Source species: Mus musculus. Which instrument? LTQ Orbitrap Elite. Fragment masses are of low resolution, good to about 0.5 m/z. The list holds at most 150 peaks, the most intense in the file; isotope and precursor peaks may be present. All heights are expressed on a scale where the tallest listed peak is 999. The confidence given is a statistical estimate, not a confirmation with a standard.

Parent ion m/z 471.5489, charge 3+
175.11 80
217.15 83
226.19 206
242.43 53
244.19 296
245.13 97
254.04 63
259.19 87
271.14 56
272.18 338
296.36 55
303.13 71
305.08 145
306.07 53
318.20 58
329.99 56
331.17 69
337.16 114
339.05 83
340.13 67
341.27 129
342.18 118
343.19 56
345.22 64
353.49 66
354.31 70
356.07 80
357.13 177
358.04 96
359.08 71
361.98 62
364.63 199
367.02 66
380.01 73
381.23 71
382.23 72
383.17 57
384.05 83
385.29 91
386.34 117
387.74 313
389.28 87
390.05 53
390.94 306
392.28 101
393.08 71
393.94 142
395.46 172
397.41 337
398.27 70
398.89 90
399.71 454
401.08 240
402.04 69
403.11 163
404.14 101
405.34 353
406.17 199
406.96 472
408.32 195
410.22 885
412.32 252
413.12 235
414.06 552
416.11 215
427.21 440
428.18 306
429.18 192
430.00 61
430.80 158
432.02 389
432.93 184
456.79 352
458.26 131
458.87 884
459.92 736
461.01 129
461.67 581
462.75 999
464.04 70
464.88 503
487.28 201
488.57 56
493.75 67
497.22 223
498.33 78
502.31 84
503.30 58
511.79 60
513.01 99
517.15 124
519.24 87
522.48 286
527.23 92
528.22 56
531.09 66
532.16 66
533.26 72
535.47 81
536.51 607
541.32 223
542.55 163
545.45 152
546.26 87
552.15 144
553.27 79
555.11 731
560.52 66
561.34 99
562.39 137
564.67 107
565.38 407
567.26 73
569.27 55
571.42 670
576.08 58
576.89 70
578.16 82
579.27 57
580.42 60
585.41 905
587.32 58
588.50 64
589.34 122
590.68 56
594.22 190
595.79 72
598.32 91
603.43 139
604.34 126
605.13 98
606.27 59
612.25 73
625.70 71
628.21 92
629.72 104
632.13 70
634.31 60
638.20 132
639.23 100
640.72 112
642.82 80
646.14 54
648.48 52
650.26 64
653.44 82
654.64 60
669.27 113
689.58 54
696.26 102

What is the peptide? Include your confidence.
HS(ph)PDRQDGPVPK
Reliability: high
Also possible: n/a

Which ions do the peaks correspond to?
244.19 y2, 305.08 b2, 458.87 b7++, 497.22 y5, 498.33 y5 M+1, 517.15 b4, 536.51 b10-H3PO4++, 555.11 y10++, 585.41 b10++, 612.25 y6